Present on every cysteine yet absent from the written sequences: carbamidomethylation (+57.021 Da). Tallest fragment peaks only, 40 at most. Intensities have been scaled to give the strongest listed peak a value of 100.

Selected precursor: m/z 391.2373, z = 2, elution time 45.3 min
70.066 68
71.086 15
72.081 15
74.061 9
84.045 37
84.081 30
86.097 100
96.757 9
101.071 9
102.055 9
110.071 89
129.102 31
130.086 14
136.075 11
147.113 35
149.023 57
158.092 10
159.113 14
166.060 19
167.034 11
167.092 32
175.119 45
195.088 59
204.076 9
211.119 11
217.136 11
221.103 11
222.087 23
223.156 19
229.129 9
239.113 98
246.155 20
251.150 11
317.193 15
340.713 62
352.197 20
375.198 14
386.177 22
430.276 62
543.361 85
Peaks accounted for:
- 175.12: y1+
- 246.16: y2+
- 317.19: y3+
- 430.28: y4+
- 543.36: y5+
- 340.71: y6++
- 239.11: b2+
- 352.20: b3+
- 158.09: y1-NH3+
- 229.13: y2-NH3+
- 221.10: b2-H2O+
- 74.06: a1+
- 211.12: a2+
- 223.16: internal HI-CO
- 251.15: internal HI
- 86.10: imm. L/I
- 110.07: imm. H
Putative IDs:
#1 THILAAR (secure)
PTMs: none | Calculated monoisotopic mass: 780.4606 Da | Precursor error: -0.7 ppm | Share of listed intensity explained: 55% | Cleavages seen: 6 of 6 | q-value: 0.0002 | Source protein: T-complex protein 1 subunit epsilon (TRIADDRAFT_37252, B3RQ14)

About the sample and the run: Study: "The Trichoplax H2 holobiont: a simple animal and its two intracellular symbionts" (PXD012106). This sample is of Trichoplax sp. H2 origin. Sample details: material: whole animals. The protein sample was treated with trypsin for digestion. The fragmentation method was HCD, and the measurements were made on Q Exactive.